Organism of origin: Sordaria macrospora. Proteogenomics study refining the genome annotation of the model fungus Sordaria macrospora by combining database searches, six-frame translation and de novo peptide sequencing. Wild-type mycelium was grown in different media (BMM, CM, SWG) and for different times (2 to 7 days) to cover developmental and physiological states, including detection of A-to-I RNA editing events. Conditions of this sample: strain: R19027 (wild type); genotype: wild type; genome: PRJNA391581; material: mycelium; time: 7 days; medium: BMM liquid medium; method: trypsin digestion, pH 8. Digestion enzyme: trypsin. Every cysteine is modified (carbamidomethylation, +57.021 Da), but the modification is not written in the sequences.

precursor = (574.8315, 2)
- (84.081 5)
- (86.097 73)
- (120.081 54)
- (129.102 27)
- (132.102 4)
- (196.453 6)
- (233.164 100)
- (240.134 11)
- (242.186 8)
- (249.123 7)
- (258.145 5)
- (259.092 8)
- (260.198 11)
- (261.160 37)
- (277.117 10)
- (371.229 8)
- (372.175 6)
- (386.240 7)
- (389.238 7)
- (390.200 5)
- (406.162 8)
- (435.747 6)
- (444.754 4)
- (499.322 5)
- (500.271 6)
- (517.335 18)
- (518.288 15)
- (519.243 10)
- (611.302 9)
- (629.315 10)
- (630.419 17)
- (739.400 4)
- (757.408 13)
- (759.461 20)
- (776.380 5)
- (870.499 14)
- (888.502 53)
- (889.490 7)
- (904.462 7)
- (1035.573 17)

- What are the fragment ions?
  132.102 -> y_1 +L; 260.198 -> y_2 +K; 389.238 -> y_3 +E; 517.335 -> y_4 +K; 630.419 -> y_5 +I; 759.461 -> y_6 +E; 888.502 -> y_7 +E; 444.754 -> y_7++; 1035.573 -> y_8 +F; 518.288 -> y_8++; 261.160 -> b_2 +LF; 390.200 -> b_3 +E; 519.243 -> b_4 +E; 242.186 -> y_2-H2O; 371.229 -> y_3-H2O; 499.322 -> y_4-H2O; 870.499 -> y_7-H2O; 435.747 -> y_7-H2O++; 233.164 -> a_2; 240.134 -> int(KE-H2O); 249.123 -> int(FE-CO); 258.145 -> int(KE); 259.092 -> int(EE); 277.117 -> int(FE); 372.175 -> int(EEI); 386.240 -> int(KEK); 406.162 -> int(FEE); 500.271 -> int(EEIK); 84.081 -> immonium K-NH3; 86.097 -> immonium L/I; 120.081 -> immonium F

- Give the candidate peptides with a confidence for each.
  LFEEIKEKL, probability 99%

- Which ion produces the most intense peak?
  The m/z 233.164 peak is a_2, meaning the first 2 residues (LF), charge 1+, minus CO.

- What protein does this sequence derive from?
  Adenosine 5'-monophosphoramidase HNT1 (SMACR_05912, A0A8S9A0D2), residues 141 to 149.